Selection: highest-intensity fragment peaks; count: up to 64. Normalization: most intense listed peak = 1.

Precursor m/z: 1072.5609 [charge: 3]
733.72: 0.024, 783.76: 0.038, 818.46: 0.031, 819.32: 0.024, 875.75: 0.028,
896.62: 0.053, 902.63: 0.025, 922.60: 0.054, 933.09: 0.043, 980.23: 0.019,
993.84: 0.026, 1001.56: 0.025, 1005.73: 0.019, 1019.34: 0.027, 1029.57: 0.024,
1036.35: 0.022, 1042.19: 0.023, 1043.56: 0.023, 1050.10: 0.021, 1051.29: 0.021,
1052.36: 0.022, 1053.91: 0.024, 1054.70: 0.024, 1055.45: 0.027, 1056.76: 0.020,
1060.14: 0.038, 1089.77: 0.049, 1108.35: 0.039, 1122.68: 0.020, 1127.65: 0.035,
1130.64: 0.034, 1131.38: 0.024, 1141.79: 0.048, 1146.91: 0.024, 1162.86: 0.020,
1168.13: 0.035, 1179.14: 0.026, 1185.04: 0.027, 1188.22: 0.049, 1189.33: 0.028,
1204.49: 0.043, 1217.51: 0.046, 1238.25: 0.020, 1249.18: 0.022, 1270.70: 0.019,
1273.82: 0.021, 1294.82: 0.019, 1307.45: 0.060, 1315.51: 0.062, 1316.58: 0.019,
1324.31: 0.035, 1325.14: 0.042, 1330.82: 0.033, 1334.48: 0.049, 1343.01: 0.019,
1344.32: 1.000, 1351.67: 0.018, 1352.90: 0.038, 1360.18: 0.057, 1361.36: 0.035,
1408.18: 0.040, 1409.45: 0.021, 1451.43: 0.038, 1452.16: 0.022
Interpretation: ELASQPDVDGFLVGGASLK(+58.01)PEFVDIINAKQ (long shot) / ELASQPDVDGFLVGGASLKPEFVDIINAK(+58.01)Q (long shot)
Precursor neutral mass: 3214.661 Da
Fragment annotation, assuming the first: 1273.82 = y11, 1344.32 = y25 2+

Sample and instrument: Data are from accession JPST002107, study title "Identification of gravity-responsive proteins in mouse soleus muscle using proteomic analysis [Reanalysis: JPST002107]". The sample is from Mus musculus. Proteolysis: trypsin. Recorded with CID fragmentation (instrument: LTQ Orbitrap Elite). Low-resolution MS/MS; allow 0.5 m/z on fragment masses.